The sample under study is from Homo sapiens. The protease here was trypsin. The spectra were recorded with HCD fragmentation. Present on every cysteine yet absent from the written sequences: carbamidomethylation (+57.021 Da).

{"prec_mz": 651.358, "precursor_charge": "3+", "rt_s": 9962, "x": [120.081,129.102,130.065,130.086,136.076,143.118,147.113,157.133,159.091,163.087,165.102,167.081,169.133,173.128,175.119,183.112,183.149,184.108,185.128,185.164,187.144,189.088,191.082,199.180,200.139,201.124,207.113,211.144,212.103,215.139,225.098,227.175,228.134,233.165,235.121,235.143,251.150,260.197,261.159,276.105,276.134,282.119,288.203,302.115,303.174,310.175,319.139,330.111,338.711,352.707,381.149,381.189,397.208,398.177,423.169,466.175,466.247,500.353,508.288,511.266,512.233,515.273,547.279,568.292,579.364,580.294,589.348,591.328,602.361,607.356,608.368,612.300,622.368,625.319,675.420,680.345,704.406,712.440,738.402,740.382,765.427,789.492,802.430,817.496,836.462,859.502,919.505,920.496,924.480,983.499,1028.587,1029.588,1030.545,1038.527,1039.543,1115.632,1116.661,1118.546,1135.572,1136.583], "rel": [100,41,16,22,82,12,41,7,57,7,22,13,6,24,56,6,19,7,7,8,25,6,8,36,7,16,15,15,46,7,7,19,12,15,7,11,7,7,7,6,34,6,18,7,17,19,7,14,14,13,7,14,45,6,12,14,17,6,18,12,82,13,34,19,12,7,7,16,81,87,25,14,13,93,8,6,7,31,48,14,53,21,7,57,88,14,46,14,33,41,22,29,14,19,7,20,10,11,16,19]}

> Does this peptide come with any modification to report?
Yes. Modification list: deamidation on N14.

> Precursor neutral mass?
1951.052 Da; that is (m/z − 1.00728) times 3.

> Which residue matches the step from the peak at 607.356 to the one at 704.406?
Taking the difference yields 97.050, in agreement with proline (P), residue mass 97.053.

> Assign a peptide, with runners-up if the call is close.
1) LLSHGVPLPNWLIN(+0.98)SYK (prob. 0.99)

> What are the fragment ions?
y1-H2O+ (129.10), y1-NH3+ (130.09), immonium Y (136.08), y1+ (147.11), immonium W (159.09), a2+ (199.18), b2+ (227.18), int SHG (282.12), y2+ (310.18), b7++ (352.71), int SHGV (381.19), y3+ (397.21), b5+ (508.29), int LPNW (511.27), y4+ (512.23), y9++ (568.29), a6+ (579.36), b6-H2O+ (589.35), b6+ (607.36), y5+ (625.32), b7+ (704.41), y6+ (738.40), a8+ (789.49), b8+ (817.50), y7+ (924.48), b10+ (1028.59), y8+ (1038.53), y9-NH3+ (1118.55), y9+ (1135.57), y9+ isotope (1136.58)

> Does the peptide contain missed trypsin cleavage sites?
There are none.

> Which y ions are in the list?
y1, y2, y3, y4, y5, y6, y7, y8 and y9.

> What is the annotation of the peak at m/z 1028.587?
What appears at m/z 1028.587 is b10+, namely the first 10 residues (LLSHGVPLPN), charge 1+.

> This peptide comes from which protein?
Nuclear pore complex protein Nup160 (NUP160, Q12769), residues 1314 to 1330.